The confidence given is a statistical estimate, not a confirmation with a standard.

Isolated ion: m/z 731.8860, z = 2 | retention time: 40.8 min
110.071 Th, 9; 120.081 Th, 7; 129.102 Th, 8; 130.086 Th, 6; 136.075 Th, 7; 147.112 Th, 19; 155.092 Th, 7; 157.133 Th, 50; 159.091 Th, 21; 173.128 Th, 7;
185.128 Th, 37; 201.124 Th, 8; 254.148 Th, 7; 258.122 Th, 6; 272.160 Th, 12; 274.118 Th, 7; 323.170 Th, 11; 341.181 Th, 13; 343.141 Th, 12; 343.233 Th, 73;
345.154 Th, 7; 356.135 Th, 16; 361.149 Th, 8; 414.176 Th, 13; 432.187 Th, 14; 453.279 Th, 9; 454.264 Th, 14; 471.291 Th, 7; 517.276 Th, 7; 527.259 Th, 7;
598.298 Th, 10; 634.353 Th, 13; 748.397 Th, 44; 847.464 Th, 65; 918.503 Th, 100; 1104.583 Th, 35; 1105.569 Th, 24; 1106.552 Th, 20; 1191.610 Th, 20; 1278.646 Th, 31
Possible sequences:
- ALSSWAVNYQPVK - firm
Chemical formula: C68H103N17O19 | Calculated mass: 1461.7616 Da | Error: -2.8 ppm | Cleavages seen: 10 of 12 | Source protein: Neuroligin-3 (NLGN3, Q9NZ94) | Species: Homo sapiens
Annotation: 129.102 is y1-H2O | 130.086 is y1-NH3 | 136.075 is Y immonium | 147.112 is y1 | 157.133 is a2 | 159.091 is W immonium | 173.128 is LS-CO internal | 185.128 is b2 | 201.124 is LS internal | 254.148 is b3-H2O | 258.122 is WA internal | 272.160 is b3 | 274.118 is SW internal | 341.181 is b4-H2O | 343.141 is SSW-H2O internal | 343.233 is y3 | 345.154 is SWA internal | 361.149 is SSW internal | 432.187 is SSWA internal | 453.279 is y4-H2O | 454.264 is y4-NH3 | 471.291 is y4 | 527.259 is b5-H2O | 598.298 is b6-H2O | 634.353 is y5 | 748.397 is y6 | 847.464 is y7 | 918.503 is y8 | 1104.583 is y9 | 1191.610 is y10 | 1278.646 is y11

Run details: The sample originates from Homo sapiens. Fragmentation was done with HCD.